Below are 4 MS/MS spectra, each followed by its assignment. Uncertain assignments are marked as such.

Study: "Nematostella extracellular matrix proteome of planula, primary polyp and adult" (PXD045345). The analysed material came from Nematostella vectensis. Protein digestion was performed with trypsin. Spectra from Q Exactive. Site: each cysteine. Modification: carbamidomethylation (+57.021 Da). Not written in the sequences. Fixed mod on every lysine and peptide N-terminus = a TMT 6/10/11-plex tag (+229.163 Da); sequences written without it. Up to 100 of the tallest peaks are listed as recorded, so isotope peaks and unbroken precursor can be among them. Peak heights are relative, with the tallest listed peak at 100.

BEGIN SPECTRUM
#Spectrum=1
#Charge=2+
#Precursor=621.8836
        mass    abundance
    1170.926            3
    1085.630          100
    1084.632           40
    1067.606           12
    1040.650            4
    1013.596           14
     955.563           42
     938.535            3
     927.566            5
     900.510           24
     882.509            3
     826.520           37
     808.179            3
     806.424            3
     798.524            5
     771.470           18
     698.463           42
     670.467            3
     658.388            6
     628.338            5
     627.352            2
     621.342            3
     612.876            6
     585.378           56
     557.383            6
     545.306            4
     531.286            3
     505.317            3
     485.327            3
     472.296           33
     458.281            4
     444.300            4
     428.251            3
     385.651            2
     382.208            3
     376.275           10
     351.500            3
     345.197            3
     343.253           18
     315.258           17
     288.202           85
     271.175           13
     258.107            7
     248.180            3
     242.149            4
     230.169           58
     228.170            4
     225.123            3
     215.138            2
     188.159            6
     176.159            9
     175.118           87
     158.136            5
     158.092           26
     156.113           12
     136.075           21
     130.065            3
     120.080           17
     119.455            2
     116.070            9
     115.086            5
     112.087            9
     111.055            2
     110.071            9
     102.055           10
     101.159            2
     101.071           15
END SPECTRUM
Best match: LELIQELR
Conf.: 95%
Annotated peaks:
Q immonium 101.07
E immonium 102.06
R-NH3 immonium 112.09
y1-NH3 158.09
y1 175.12
whole tag 230.17
internal IQ 242.15
internal QE 258.11
y2-NH3 271.18
y2 288.20
a1 315.26
b1 343.25
a2 444.30
b2 472.30
y4 545.31
a3 557.38
b3 585.38
precursor-H2O++ 612.88
y5 658.39
a4 670.47
b4 698.46
y6 771.47
a5 798.52
b5 826.52
y7-H2O 882.51
y7 900.51
a6 927.57
b6-NH3 938.54
b6 955.56

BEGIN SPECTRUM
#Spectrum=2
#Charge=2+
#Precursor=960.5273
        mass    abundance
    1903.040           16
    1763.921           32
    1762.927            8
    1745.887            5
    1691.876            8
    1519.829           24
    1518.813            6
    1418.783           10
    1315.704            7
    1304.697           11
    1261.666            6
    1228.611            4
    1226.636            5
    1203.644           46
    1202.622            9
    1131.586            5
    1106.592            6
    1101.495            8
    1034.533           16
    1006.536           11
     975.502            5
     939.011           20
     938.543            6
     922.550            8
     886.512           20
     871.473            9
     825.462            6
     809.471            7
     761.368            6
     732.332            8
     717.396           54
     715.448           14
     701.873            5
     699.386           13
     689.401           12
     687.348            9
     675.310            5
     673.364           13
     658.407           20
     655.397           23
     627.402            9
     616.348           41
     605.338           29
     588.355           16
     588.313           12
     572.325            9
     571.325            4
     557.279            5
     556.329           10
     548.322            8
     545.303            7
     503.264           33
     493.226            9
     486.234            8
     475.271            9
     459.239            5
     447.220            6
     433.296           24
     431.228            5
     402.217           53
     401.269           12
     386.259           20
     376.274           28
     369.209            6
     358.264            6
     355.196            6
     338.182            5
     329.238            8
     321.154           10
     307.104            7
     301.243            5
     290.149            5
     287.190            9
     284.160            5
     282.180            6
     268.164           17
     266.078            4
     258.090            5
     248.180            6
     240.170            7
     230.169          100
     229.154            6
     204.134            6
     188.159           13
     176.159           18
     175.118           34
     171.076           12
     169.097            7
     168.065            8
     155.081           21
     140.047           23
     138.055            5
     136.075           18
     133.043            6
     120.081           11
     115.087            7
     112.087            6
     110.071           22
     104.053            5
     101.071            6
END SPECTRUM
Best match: GDTLTPGYPAIPGIYR
Conf.: 99%
Annotated peaks:
R-NH3 immonium 112.09
Y immonium 136.08
y1 175.12
whole tag 230.17
internal IPG 268.16
internal PAI 282.18
b1 287.19
y2-NH3 321.15
y2 338.18
internal LTPG 369.21
b2 402.22
internal PGIY 431.23
a3 475.27
internal PGYPA 486.23
b3 503.26
y5-NH3 588.31
a4 588.36
y5 605.34
b4 616.35
a5 689.40
b5-H2O 699.39
b5 717.40
b7 871.47
y8 886.51
a8 1006.54
b8 1034.53
y10 1106.59
b9 1131.59
b10 1202.62
y11 1203.64
y12 1304.70
b11 1315.70
y14 1518.81

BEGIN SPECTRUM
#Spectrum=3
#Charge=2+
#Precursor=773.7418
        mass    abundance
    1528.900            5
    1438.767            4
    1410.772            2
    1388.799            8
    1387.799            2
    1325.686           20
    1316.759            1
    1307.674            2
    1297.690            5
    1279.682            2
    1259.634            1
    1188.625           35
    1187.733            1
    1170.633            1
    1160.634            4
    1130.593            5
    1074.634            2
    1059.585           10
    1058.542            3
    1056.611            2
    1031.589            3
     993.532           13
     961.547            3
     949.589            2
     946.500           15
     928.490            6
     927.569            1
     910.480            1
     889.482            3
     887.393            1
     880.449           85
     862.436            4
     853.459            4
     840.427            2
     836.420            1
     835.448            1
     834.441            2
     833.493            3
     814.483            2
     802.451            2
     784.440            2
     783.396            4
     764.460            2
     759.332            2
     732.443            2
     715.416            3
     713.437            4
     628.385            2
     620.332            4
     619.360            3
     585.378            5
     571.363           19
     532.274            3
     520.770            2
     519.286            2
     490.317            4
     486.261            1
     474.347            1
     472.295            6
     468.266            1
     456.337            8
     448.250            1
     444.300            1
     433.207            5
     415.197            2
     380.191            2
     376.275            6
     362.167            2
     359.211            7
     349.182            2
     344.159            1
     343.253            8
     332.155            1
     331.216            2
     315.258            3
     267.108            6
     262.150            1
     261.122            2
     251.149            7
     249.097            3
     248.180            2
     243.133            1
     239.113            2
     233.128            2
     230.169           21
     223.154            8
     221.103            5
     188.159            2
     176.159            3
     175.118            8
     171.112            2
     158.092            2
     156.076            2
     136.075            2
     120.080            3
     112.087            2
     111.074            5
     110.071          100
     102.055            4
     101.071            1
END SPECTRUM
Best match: unidentified

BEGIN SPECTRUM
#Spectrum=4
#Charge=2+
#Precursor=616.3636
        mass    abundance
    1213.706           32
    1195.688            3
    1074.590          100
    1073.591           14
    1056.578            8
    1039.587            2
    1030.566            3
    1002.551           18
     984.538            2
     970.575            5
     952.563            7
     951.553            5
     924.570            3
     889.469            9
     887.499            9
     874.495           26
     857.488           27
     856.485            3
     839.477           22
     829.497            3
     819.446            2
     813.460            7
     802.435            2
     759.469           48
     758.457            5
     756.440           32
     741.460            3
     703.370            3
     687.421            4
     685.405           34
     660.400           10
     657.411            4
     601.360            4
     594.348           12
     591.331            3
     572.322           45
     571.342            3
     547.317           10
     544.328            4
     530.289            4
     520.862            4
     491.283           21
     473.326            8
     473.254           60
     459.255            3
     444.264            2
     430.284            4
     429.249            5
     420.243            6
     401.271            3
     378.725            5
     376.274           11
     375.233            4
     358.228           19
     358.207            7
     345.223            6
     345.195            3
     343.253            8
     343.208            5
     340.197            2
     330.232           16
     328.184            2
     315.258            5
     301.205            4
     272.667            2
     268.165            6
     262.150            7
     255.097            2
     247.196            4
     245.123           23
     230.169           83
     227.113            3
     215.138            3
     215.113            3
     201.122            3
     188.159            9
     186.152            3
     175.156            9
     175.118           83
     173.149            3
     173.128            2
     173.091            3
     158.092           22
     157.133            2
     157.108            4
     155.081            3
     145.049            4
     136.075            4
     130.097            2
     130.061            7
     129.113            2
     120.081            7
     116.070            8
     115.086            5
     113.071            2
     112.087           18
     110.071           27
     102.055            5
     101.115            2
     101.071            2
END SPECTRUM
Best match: QDVIATLSR
Conf.: 99%
Annotated peaks:
Q immonium 101.07
R-NH3 immonium 112.09
R immonium 129.11
internal AT-H2O 155.08
y1-H2O 157.11
y1-NH3 158.09
internal AT 173.09
internal LS-CO 173.13
y1 175.12
internal LS 201.12
internal TL 215.14
whole tag 230.17
y2-NH3 245.12
y2 262.15
internal DVI 328.18
a1 330.23
y3-NH3 358.21
b1 358.23
y3 375.23
y4-NH3 459.26
b2 473.25
y5-NH3 530.29
a3 544.33
y5 547.32
b3 572.32
a4 657.41
y6 660.40
b4 685.41
y7-H2O 741.46
b5 756.44
y7 759.47
a6 829.50
b6-H2O 839.48
y8-H2O 856.49
b6 857.49
y8 874.50
b7-H2O 952.56
b7 970.58
b8-H2O 1039.59